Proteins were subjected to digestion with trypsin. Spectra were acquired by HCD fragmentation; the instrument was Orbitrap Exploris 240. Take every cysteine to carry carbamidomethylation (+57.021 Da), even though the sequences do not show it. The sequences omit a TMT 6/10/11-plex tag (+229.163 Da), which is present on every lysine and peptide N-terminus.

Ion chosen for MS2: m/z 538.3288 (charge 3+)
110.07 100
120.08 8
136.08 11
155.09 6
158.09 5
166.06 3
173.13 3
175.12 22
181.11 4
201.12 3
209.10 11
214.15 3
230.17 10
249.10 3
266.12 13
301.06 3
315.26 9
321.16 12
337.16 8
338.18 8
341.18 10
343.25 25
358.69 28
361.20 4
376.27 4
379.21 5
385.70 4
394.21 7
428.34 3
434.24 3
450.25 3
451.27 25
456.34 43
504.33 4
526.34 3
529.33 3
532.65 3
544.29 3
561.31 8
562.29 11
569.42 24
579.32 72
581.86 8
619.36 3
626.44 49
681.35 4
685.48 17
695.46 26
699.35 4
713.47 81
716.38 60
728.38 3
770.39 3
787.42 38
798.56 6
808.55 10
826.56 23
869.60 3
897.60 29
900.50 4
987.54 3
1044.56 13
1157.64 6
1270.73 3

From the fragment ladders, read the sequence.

Precursor at m/z 538.3288 and 3+, hence neutral mass 1611.965 Da.

Series: y; read from: C-terminus; start: water plus a proton (19.018):
y1 175.12: +156.10 = R
y2 338.18: +163.06 = Y
y3 451.27: +113.09 = L/I
y4 579.32: +128.05 = Q
y5 716.38: +137.06 = H
y6 787.42: +71.04 = A
y7 900.50: +113.08 = L/I
y8 987.54: +87.04 = S
y9 1044.56: +57.02 = G
y10 1157.64: +113.08 = L/I
y11 1270.73: +113.09 = L/I
Remaining mass between the last y ion and MH+: 342.24 = L/I with the terminal +229.16

b series, reading in from the N-terminus, initial value a proton (1.007):
b1 343.25: +342.24 = L/I with the terminal +229.16
b2 456.34: +113.09 = L/I
b3 569.42: +113.08 = L/I
b4 626.44: +57.02 = G
b5 713.47: +87.03 = S
b6 826.56: +113.09 = L/I
b7 897.60: +71.04 = A

The sequence assigned to this spectrum is ILLGSLAHQIYR, and its computed mass is 1611.966 Da. The steps do not tell L from I, so the letters chosen there are not shown by the ladders.

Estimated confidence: firm, 99%
Annotated peaks:
110.07 imm. H
136.08 imm. Y
158.09 y1-NH3
173.13 internal SL-CO
175.12 y1
181.11 internal AH-CO
201.12 internal SL
209.10 internal AH
230.17 intact tag
266.12 internal HQ
315.26 a1
321.16 y2-NH3
337.16 internal AHQ
338.18 y2
343.25 b1
358.69 y5++
379.21 internal HQI
385.70 y6-NH3++
394.21 y6++
428.34 a2
434.24 y3-NH3
450.25 internal LAHQ
451.27 y3
456.34 b2
532.65 precursor-NH3+++
561.31 y4-H2O
562.29 y4-NH3
569.42 b3
579.32 y4
581.86 b9++
626.44 b4
685.48 a5
695.46 b5-H2O
699.35 y5-NH3
713.47 b5
716.38 y5
770.39 y6-NH3
787.42 y6
798.56 a6
808.55 b6-H2O
826.56 b6
869.60 a7
897.60 b7
900.50 y7
987.54 y8
1044.56 y9
1157.64 y10
1270.73 y11